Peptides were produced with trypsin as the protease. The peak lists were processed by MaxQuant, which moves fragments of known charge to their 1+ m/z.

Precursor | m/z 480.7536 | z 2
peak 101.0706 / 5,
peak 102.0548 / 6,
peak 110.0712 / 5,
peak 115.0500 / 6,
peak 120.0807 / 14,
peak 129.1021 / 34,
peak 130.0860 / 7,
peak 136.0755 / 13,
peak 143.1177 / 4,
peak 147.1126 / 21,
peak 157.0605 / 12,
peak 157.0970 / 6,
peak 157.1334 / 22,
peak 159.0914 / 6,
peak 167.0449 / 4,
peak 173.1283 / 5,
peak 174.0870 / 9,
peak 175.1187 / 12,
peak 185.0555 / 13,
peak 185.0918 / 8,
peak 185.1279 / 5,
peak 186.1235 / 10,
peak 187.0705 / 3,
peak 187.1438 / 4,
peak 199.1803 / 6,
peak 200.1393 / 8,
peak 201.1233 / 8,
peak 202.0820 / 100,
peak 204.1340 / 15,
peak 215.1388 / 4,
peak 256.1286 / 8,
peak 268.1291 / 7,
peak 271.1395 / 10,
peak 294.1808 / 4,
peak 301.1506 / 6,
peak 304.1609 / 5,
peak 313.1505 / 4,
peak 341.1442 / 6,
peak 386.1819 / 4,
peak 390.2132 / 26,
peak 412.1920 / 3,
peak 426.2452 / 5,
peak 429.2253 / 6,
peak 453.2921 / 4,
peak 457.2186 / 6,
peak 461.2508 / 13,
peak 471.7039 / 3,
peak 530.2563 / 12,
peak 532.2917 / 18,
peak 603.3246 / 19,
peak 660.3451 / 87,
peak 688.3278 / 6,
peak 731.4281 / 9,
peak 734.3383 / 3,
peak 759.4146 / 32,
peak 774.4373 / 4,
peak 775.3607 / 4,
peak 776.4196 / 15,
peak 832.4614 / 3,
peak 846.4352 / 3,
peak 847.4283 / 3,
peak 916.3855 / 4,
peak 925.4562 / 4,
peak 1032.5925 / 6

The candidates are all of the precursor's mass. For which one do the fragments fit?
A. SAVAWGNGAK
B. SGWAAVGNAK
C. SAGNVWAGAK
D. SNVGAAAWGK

D, that is, SNVGAAAWGK.

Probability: 0.90
Annotated peaks:
y1-H2O+	129.1021
y1-NH3+	130.0860
y1+	147.1126
int(VG)	157.0970
imm. W	159.0914
a2+	174.0870
b2-NH3+	185.0555
y2-H2O+	186.1235
b2+	202.0820
y2+	204.1340
int(NVG)	271.1395
b3+	301.1506
b4-NH3+	341.1442
int(AAWG)	386.1819
y3+	390.2132
y4+	461.2508
y5+	532.2917
y6+	603.3246
y7+	660.3451
y8+	759.4146